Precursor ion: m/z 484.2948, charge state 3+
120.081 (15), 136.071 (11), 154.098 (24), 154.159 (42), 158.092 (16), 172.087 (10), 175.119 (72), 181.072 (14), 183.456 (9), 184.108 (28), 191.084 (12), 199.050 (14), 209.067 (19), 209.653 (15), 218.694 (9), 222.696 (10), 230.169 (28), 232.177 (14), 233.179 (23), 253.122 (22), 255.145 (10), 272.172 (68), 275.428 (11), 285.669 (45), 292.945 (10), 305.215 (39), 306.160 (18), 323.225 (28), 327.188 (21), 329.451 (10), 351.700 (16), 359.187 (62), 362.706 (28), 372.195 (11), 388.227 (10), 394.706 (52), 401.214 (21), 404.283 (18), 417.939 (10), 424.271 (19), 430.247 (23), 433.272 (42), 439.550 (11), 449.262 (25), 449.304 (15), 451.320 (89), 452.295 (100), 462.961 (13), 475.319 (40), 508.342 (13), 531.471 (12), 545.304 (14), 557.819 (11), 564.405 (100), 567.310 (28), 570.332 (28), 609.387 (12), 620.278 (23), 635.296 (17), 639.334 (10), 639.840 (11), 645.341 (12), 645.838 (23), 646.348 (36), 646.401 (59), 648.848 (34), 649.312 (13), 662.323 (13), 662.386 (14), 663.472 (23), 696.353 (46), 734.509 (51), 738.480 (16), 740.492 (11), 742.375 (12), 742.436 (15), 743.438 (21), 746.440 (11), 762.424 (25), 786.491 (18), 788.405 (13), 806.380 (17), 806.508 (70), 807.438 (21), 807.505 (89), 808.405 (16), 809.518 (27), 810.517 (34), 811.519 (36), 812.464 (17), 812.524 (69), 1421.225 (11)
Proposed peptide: [+304.2071]-QHM[+15.9949]AVLK[+304.2071], very strong, 99%
Modified residues: a TMTpro tag on the N-terminus, oxidation on M3 and a TMTpro tag on K7
Molecular formula: C52[13C]14H113N13[15N]4O16S
Error: +0.2 ppm
Explained intensity: 23%
Cleavages seen: 6 of 6
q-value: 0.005
Protein: N-chimaerin (Chn1, Q91V57)
Ion assignments: 451.320 is y1, 564.405 is y2, 663.472 is y3, 734.509 is y4, 433.272 is b1, 570.332 is b2, 285.669 is b2²⁺, 359.187 is b3²⁺, 788.405 is b4, 394.706 is b4²⁺, 462.961 is prec-CH4SO³⁺, 305.215 is tag ion

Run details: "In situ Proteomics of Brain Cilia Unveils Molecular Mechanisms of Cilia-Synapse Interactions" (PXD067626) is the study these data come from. The sample under study is from Mus musculus. Sample conditions: extract: streptavidin-enriched biotinylated proteins; fraction: fraction 9. Digest: trypsin. The peptide ions were fragmented by HCD.